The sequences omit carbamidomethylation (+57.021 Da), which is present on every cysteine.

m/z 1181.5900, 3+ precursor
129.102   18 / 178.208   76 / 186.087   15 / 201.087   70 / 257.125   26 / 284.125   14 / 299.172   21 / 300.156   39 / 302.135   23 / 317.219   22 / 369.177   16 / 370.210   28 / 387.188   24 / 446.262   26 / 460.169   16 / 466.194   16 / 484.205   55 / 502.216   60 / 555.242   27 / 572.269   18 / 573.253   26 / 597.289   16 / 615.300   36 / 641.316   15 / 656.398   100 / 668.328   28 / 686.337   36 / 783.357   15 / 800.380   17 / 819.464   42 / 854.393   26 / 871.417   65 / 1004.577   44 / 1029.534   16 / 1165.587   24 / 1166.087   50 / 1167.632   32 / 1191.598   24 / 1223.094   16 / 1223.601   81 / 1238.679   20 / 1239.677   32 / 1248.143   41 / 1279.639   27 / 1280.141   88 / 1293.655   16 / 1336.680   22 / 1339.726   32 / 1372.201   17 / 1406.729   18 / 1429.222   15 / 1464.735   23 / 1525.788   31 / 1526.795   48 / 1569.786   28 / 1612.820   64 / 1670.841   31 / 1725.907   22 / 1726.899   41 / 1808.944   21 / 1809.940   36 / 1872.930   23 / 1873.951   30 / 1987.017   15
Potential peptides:
- AEVSDIANAILN[Deamidated]GTDAIM[Oxidation]LSGETAYGKYPIEAVK selected as M+1	very likely
Theoretical neutral mass: 3540.7545 Da; Matched intensity: 79%; Observed mass: 3541.748 Da (M+1 peak); Order not fixed by the main ion series: A1-E2, G13-I17, G21-E22, G26-K27, P29-I30, A32-K34
Interpreted peaks: 129.102 -> y1-H2O, 186.087 -> internal AN, 201.087 -> b2, 257.125 -> internal ANA, 284.125 -> internal VSD-H2O, 299.172 -> internal IAN, 300.156 -> b3, 302.135 -> internal VSD, 317.219 -> y3, 369.177 -> b4-H2O, 370.210 -> internal IANA, 387.188 -> b4, 446.262 -> y4, 484.205 -> b5-H2O, 502.216 -> b5, 597.289 -> b6-H2O, 615.300 -> b6, 656.398 -> y6, 668.328 -> b7-H2O, 686.337 -> b7, 783.357 -> b8-NH3, 800.380 -> b8, 819.464 -> y7, 854.393 -> b9-NH3, 871.417 -> b9, 1004.577 -> y9, 1165.587 -> y22²⁺, 1166.087 -> y22²⁺ M+1, 1167.632 -> y10, 1223.094 -> y23²⁺, 1223.601 -> y23²⁺ M+1, 1238.679 -> y11, 1239.677 -> y11 M+1, 1279.639 -> y24²⁺, 1280.141 -> y24²⁺ M+1, 1339.726 -> y12, 1525.788 -> y14, 1526.795 -> y14 M+1, 1569.786 -> y30-NH3²⁺, 1612.820 -> y15, 1725.907 -> y16, 1726.899 -> y16 M+1, 1808.944 -> y17-CH4SO, 1809.940 -> y17-CH4SO M+1, 1872.930 -> y17, 1873.951 -> y17 M+1

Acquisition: This one is from Borreliella burgdorferi. Sample details: run type: fraction series; strain: B31-5A4; extract: total proteome, high pH reversed-phase fractionation; fraction: fraction 7.